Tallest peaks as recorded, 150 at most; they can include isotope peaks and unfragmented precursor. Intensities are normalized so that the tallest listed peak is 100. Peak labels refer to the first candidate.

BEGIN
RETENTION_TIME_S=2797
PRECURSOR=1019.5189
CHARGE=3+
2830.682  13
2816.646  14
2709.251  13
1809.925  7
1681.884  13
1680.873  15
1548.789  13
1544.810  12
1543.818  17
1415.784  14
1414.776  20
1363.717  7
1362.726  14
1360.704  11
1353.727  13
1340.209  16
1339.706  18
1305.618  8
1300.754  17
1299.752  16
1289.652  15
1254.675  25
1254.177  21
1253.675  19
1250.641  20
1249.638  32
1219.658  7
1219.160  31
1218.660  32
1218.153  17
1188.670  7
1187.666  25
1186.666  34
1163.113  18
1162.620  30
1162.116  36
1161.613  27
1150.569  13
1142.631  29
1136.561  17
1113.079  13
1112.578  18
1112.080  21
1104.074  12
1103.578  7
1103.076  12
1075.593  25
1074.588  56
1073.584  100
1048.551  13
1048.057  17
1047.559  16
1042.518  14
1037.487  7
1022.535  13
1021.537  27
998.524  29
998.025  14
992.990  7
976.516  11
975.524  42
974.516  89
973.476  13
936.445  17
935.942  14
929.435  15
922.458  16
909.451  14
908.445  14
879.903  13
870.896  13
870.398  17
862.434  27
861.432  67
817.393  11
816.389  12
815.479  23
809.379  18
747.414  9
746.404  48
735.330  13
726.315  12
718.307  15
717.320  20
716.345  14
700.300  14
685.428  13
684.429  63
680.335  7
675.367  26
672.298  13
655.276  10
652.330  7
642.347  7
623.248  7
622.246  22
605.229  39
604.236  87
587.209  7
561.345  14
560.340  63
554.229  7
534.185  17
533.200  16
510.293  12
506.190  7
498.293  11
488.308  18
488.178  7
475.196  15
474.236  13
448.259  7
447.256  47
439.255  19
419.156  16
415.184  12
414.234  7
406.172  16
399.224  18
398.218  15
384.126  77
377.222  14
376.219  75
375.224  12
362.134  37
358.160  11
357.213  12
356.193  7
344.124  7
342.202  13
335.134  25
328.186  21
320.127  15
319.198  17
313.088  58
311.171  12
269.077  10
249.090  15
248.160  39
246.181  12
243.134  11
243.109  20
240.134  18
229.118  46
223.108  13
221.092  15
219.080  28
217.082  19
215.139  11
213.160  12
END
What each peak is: 248.160 y2 +TK, 319.198 y3 +A, 376.219 y4 +G, 447.256 y5 +A, 560.340 y6 +L, 675.367 y7 +D, 746.404 y8 +A, 861.432 y9 +D, 974.516 y10 +L, 1073.584 y11 +V, 1186.666 y12 +I, 1299.752 y13 +L, 1414.776 y14 +D, 1543.818 y15 +E, 1680.873 y16 +H, 1809.925 y17 +E, 998.025 y19^2 +GK, 1047.559 y20^2 +V, 1112.080 y21^2 +E, 1161.613 y22^2 +V, 1218.153 y23^2 +L, 1253.675 y24^2 +A, 217.082 b2 +ES, 622.246 b6, 735.330 b7 +L, 935.942 b17^2, 1103.076 y21-H2O^2, 362.134 b3-H2O, 419.156 b4-H2O, 533.200 b5-H2O, 534.185 b5-NH3, 604.236 b6-H2O, 717.320 b7-H2O, 718.307 b7-NH3, 816.389 b8-H2O, 870.398 b16-H2O^2, 213.160 int. LV, 221.092 int. YG, 229.118 int. VE, 243.109 int. GNA, 328.186 int. VEV, 335.134 int. YGN, 342.202 int. LVE, 356.193 int. GNAL, 358.160 int. EDL, 399.224 int. VLDA, 406.172 int. YGNA, 414.234 int. EVGK, 415.184 int. LDAD, 377.222 y4 13C, 448.259 y5 13C, 561.345 y6 13C, 623.248 b6 13C, 747.414 y8 13C, 817.393 b8-H2O 13C, 862.434 y9 13C, 870.896 b16-H2O^2 13C, 936.445 b17^2 13C, 975.524 y10 13C, 998.524 y19^2 13C, 1048.057 y20^2 13C, 1048.551 y20^2 13C2, 1074.588 y11 13C, 1075.593 y11 13C2, 1103.578 y21-H2O^2 13C, 1104.074 y21-H2O^2 13C2, 1112.578 y21^2 13C, 1113.079 y21^2 13C2, 1162.116 y22^2 13C, 1162.620 y22^2 13C2, 1163.113 y22^2 13C3, 1187.666 y12 13C, 1188.670 y12 13C2, 1218.660 y23^2 13C, 1219.160 y23^2 13C2, 1219.658 y23^2 13C3, 1254.177 y24^2 13C, 1254.675 y24^2 13C2, 1300.754 y13 13C, 1415.784 y14 13C, 1544.810 y15 13C, 1681.884 y16 13C
Top hit: ESYGNALVEVGKEHEDLIVLDADLAGATK [0.99]
Formula: C133H214N34O48; Monoisotopic mass: 3055.5350 Da; Error: -0.0 ppm; Bond coverage: 23 of 28; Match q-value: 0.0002; From protein: 1-deoxy-D-xylulose-5-phosphate synthase (dxs_1, C7GFA2); Position in protein: 11-39; Organism: Roseburia intestinalis; Measured neutral mass: 3055.535 Da

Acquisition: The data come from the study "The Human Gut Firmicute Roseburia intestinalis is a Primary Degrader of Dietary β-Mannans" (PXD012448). Taxonomy: Roseburia intestinalis L1-82. Sample conditions: strain: L1-82; genome: PRJNA30005; medium: YCFA with 0.5% acetylated galactoglucomannan; time: mid-exponential phase. The digest was prepared with trypsin. Spectra were recorded on Q Exactive using HCD fragmentation.